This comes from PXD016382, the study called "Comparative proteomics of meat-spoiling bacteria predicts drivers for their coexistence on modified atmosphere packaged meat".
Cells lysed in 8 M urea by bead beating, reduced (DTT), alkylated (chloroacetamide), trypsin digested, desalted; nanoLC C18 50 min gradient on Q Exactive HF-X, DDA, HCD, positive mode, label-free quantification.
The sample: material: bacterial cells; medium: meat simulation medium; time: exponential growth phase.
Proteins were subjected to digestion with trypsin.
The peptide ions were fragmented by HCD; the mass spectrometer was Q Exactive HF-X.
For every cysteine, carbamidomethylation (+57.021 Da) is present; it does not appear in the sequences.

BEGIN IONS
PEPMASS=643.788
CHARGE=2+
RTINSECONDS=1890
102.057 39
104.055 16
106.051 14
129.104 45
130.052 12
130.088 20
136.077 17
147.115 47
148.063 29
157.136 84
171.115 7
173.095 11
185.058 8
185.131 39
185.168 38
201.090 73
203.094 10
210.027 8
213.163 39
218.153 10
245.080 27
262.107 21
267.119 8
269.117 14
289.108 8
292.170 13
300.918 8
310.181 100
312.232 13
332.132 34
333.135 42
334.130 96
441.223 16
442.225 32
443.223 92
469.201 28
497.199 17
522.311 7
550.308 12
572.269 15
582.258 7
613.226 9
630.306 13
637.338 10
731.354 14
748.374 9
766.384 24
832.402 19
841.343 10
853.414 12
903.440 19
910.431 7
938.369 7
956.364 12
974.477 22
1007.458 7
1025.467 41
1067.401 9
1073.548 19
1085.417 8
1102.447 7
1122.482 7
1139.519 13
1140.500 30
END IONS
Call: ALLDHSESGDNE
Certainty: near certain, 99%
Other contenders: none in contention
Modifications: none
Formula: C51H79N15O24
Explained intensity: 28%
Protein match: BMC domain-containing protein (BTBSAS_20040, A0A1D2K2J0)
Protein's organism: Brochothrix thermosphacta
Neutral mass: 1285.561 Da
Identified fragments: immonium E = 102.06, y1-H2O+ = 130.05, y1+ = 148.06, a2+ = 157.14, b2+ = 185.13, y2-NH3+ = 245.08, y2+ = 262.11, a5+ = 522.31, b5+ = 550.31, b6+ = 637.34, b7-H2O+ = 748.37, b7+ = 766.38, b8+ = 853.41, b9+ = 910.43, b10-H2O+ = 1007.46, b10+ = 1025.47, y10-NH3+ = 1085.42, y10+ = 1102.45, b11-NH3+ = 1122.48, b11+ = 1139.52